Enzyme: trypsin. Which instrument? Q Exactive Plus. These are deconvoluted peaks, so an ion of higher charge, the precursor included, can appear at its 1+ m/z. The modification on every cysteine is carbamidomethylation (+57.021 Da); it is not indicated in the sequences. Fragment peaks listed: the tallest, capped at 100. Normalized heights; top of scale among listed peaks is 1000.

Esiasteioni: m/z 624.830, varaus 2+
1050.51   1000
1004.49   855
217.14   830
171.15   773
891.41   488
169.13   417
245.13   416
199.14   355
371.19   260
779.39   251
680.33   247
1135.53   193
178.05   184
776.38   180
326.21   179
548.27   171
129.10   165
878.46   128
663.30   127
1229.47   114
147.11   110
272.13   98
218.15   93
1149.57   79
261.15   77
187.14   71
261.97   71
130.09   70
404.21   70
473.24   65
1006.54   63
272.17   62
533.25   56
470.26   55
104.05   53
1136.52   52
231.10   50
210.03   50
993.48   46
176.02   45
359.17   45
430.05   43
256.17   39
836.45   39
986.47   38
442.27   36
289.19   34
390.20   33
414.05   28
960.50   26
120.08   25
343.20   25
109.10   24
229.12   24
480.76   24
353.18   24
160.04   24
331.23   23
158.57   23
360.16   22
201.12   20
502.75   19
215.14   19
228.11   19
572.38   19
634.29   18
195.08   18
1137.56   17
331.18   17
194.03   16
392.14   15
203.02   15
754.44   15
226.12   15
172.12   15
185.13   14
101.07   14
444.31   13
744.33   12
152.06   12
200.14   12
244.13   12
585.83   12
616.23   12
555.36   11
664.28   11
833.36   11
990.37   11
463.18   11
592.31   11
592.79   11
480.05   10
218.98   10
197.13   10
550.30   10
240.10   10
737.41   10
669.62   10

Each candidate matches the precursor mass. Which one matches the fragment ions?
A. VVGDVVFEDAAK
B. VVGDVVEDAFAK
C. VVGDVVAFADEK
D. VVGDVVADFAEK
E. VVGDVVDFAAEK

VVGDVVFEDAAK, candidate A.

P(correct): 0.99
Fragment annotation: 1050.51 y10 | 171.15 a2 | 199.14 b2 | 371.19 b4 | 779.39 y7 | 680.33 y6 | 129.10 y1-H2O | 878.46 y8 | 663.30 y6-NH3 | 147.11 y1 | 272.13 internal-VGD | 218.15 y2 | 1149.57 y11 | 130.09 y1-NH3 | 404.21 y4 | 533.25 y5 | 470.26 b5 | 993.48 y9 | 256.17 b3 | 442.27 a5 | 289.19 y3 | 390.20 y7^2+ | 120.08 F immonium | 343.20 a4 | 353.18 b4-H2O | 201.12 y2-NH3 | 392.14 internal-FED | 463.18 internal-FEDA